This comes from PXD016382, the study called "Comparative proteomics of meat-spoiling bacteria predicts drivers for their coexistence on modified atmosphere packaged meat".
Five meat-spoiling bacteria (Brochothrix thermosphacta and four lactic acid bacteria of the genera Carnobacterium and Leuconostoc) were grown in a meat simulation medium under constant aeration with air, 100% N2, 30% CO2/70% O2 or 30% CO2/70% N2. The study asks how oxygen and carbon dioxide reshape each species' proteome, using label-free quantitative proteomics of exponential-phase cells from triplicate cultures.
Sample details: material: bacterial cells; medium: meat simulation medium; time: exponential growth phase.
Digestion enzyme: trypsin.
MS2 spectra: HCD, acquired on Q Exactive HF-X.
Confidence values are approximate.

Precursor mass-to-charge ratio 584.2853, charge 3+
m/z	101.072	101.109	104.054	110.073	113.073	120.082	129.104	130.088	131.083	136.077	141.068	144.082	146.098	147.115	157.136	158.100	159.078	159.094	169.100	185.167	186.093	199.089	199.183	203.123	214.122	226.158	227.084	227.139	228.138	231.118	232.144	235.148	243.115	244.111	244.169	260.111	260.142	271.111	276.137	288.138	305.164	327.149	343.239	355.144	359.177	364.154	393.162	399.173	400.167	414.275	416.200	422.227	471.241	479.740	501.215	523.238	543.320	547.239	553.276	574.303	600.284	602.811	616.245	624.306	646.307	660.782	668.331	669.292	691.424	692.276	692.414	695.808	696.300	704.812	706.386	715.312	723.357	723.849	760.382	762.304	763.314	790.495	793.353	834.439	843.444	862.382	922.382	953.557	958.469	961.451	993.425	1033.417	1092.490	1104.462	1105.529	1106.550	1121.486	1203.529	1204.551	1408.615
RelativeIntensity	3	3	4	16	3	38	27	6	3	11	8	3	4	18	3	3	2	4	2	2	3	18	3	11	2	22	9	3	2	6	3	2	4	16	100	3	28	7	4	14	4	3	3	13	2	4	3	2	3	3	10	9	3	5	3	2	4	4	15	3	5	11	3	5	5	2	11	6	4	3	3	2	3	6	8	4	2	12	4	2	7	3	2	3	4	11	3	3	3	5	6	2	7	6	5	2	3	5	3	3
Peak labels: 147.115 is y1 | 244.169 is y2 | 343.239 is y3 | 414.275 is y4 | 543.320 is y5 | 706.386 is y6 | 843.444 is y7 | 422.227 is y7++ | 958.469 is y8 | 479.740 is y8++ | 553.276 is y9++ | 602.811 is y10++ | 668.331 is y11++ | 141.068 is b2 | 288.138 is b3 | 416.200 is b4 | 547.239 is b5 | 646.307 is b6 | 523.238 is b9++ | 669.292 is b11++ | 1408.615 is b12 | 704.812 is b12++ | 129.104 is y1-H2O | 130.088 is y1-NH3 | 226.158 is y2-H2O | 227.139 is y2-NH3 | 723.357 is y12-H2O++ | 723.849 is y12-NH3++ | 399.173 is b4-NH3 | 660.782 is b11-NH3++ | 695.808 is b12-H2O++ | 696.300 is b12-NH3++ | 113.073 is a2 | 260.142 is a3 | 231.118 is internal-T(-18.01)F | 260.111 is internal-QM | 276.137 is internal-FQ | 359.177 is internal-T(-18.01)FQ | 364.154 is internal-YEA | 400.167 is internal-FDH | 501.215 is internal-HYEA | 101.072 is immonium Q | 101.109 is immonium K | 104.054 is immonium M | 110.073 is immonium H | 120.082 is immonium F | 136.077 is immonium Y
Proposed peptide: GT(-18.01)FQMVFDHYEAVPK
Confidence: 50%
Other contenders: nothing close